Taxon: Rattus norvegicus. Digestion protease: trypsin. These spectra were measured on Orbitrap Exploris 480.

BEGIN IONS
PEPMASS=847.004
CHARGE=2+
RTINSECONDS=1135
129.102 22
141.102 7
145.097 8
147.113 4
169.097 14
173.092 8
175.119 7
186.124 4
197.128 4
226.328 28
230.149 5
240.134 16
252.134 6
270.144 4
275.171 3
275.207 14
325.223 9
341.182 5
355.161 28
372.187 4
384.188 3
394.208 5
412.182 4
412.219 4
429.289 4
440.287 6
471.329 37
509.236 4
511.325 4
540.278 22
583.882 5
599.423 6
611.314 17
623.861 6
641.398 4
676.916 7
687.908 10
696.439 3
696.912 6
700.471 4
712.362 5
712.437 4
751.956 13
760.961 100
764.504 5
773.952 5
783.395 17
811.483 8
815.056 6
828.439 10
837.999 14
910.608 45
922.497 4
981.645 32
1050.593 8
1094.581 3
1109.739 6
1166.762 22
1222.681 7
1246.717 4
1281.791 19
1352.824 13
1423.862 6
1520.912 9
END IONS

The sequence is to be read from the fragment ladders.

Neutral mass 1691.993 Da (precursor m/z 847.004, 2+).

From a start of water plus a proton (19.018), the y ions read from the C-terminal end:
y1 147.113: +128.095 = K
y2 275.207: +128.094 = K
y4 471.329: +196.122 = tentatively P + V, order unknown
y5 599.423: +128.094 = K
y6 700.471: +101.048 = T
y8 910.608: +210.137 = tentatively L/I + P, order unknown
y9 981.645: +71.037 = A
y10 1109.739: +128.094 = K
y11 1166.762: +57.023 = G
y12 1281.791: +115.029 = D
y13 1352.824: +71.033 = A
y14 1423.862: +71.038 = A
y15 1520.912: +97.050 = P
What remains between the final y ion and the whole peptide (MH+)? 172.09 = tentatively A + T, order unknown

We read the b series from the N-terminus, starting from a proton (1.007):
b2 173.092: +172.085 = tentatively A + T, order unknown
b3 270.144: +97.052 = P
b4 341.182: +71.038 = A
b5 412.219: +71.037 = A
b 712.362: +300.143 = an unread stretch
b 783.395: +71.033 = A
b 1094.581: +311.186 = an unread stretch
b 1222.681: +128.100 = K

Combined: [172.085]PAADGKA[210.137]TK[196.122]KK. These steps give only the mass of each gap.

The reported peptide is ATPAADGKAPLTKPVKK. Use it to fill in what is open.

172.085: AT, 172.085 by calculation
210.137: PL, 210.137 by calculation
196.122: PV, 196.121 by calculation
The peptide's calculated mass is 1691.993 Da.

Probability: 0.99
Annotated peaks:
129.102,y1-H2O
141.102,int(PA-CO)
145.097,a2
147.113,y1
169.097,int(PA)
173.092,b2
186.124,int(GK)
197.128,int(PV)
230.149,int(TK)
240.134,int(PAA)
252.134,b3-H2O
270.144,b3
275.207,y2
325.223,int(KPV)
341.182,b4
355.161,int(PAAD)
372.187,int(ADGK)
394.208,b5-H2O
412.182,int(PAADG)
412.219,b5
440.287,int(PLTK)
471.329,y4
509.236,b6-H2O
540.278,int(PAADGK)
583.882,y11 2+
599.423,y5
641.398,y12 2+
676.916,y13 2+
700.471,y6
712.362,b8
712.437,y14 2+
751.956,y15-H2O 2+
760.961,y15 2+
773.952,b16 2+
783.395,b9
811.483,y16 2+
837.999,prec-H2O 2+
910.608,y8
981.645,y9
1094.581,b12
1109.739,y10
1166.762,y11
1222.681,b13
1281.791,y12
1352.824,y13
1423.862,y14
1520.912,y15